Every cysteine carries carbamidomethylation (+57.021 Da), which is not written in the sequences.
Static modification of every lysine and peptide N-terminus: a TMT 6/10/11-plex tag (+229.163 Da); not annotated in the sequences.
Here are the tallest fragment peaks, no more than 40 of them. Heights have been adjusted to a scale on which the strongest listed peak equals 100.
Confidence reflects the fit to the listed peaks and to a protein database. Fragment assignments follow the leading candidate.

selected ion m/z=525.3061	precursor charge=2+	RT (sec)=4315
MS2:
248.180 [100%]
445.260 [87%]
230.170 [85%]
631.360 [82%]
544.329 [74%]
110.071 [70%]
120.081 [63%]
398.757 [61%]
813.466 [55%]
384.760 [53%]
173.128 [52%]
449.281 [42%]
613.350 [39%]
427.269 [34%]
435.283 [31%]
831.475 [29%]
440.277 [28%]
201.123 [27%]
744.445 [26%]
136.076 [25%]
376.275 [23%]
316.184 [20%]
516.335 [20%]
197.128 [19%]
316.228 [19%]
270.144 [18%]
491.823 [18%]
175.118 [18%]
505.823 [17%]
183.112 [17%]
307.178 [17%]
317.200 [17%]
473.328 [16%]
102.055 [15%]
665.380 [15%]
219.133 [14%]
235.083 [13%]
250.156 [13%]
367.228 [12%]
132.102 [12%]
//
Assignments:
219.133,y2
317.200,b1
445.260,b2
544.329,b3
631.360,b4
744.445,b5
831.475,b6
201.123,y2-H2O
613.350,b4-H2O
813.466,b6-H2O
516.335,a3
230.170,tag ion
Rank 1: SQVSLSLS, 0.99
Chemical formula: C42[13C]4H81N10[15N]O16
Calculated monoisotopic mass: 1048.5967 Da
Error: +0.9 ppm
Bond coverage: 6 of 7
Precursor neutral mass: 1048.598 Da
Stretches of unproven order: L7-S8

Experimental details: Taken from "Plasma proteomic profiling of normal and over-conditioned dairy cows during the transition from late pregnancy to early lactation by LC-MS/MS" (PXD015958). Material from Bos taurus was analysed. Recorded for this sample: strain: Holstein; material: blood plasma. The peptides result from digestion with trypsin. Instrument = Q Exactive Plus.